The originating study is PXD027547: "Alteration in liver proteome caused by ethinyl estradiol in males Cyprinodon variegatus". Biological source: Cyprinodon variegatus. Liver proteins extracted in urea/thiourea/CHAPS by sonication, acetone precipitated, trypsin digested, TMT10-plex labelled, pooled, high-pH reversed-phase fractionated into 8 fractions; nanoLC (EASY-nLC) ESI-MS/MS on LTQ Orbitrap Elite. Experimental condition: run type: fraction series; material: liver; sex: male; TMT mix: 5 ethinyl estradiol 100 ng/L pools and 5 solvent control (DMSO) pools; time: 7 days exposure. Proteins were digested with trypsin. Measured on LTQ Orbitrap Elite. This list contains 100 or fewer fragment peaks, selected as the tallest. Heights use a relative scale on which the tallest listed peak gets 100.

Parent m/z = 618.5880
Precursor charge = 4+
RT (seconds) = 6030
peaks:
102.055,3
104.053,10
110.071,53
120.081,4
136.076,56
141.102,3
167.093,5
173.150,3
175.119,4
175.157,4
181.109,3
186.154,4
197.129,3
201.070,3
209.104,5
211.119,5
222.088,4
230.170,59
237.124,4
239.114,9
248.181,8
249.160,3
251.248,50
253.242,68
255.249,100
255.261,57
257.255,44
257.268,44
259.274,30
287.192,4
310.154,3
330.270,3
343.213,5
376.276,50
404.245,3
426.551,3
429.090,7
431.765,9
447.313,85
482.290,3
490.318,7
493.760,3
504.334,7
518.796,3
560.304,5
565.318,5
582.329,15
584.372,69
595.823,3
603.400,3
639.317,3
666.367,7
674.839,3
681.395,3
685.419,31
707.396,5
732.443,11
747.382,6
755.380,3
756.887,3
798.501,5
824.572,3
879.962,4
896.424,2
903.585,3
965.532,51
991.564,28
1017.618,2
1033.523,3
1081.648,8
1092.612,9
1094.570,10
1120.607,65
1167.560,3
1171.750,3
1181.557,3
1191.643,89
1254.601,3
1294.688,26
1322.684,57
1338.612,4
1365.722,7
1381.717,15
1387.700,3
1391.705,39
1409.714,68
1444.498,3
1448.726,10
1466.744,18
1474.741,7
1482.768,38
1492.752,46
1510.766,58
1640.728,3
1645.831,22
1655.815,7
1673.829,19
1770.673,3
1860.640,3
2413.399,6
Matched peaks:
1191.643,b7+
447.313,y2+
584.372,y3+
1409.714,b9+
1120.607,b6+
230.170,intact tag
1510.766,b10+
1322.684,b8+
136.076,imm. Y
110.071,imm. H
376.276,y1+
1492.752,b10-H2O+
1391.705,b9-H2O+
1482.768,a10+
685.419,y4+
991.564,b5+
1294.688,a8+
1645.831,a11+
1673.829,b11+
1381.717,a9+
104.053,imm. M
1092.612,a6+
239.114,int. TH
431.765,b4++
1655.815,b11-H2O+
343.213,y4++
211.119,int. TH-CO
798.501,y5+
209.104,int. HA
287.192,b1+
181.109,int. HA-CO
102.055,imm. E
310.154,int. THA
Ranked matches:
- (+229.16)-GMSK(+229.16)EEAMSTYITHAK(+229.16): 0.99
Mods: a TMT 6/10/11-plex tag on the N-terminus, a TMT 6/10/11-plex tag on K4 and a TMT 6/10/11-plex tag on K16
Precursor error: +2.4 ppm
Intensity explained: 59%
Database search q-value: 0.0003
Observed mass: 2470.323 Da
Residues the ladder does not order: M2-K4